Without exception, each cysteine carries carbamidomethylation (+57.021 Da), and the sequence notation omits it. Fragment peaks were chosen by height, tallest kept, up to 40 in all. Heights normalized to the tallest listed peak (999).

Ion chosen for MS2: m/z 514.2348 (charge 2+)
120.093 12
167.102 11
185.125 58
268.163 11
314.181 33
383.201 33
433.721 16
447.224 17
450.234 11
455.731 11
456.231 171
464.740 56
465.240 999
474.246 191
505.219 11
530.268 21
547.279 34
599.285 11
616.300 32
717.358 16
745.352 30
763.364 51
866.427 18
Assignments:
465.240,parent-H3PO4(2+)
185.125,y1
763.364,y6-H3PO4
547.279,y4
314.181,b2
383.201,b3-H3PO4
616.300,y5-H3PO4
745.352,b6-H3PO4
530.268,b4-H3PO4
505.219,parent-H2O(2+)
Possible identities: {"R(+10)FS(ph)FSQR(+10)": "98%"}
PTMs: a heavy SILAC label on R1, phosphorylation on S3 and a heavy SILAC label on R7; Source protein: Unconventional myosin-XVIIIa (MYO18A, Q92614); Protein positions: 138-144; Protein's organism: Homo sapiens; Observed mass: 1026.455 Da

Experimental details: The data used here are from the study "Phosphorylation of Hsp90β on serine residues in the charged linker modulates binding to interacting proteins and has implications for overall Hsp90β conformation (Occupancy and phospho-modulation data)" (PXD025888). Sampled organism(s): Homo sapiens. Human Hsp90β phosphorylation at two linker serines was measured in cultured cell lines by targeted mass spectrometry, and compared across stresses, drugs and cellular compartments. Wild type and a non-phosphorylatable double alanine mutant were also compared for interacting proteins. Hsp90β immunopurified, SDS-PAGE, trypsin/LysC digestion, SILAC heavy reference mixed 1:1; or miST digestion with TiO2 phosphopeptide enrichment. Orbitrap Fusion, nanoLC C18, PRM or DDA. MS/MS acquired on Orbitrap Fusion.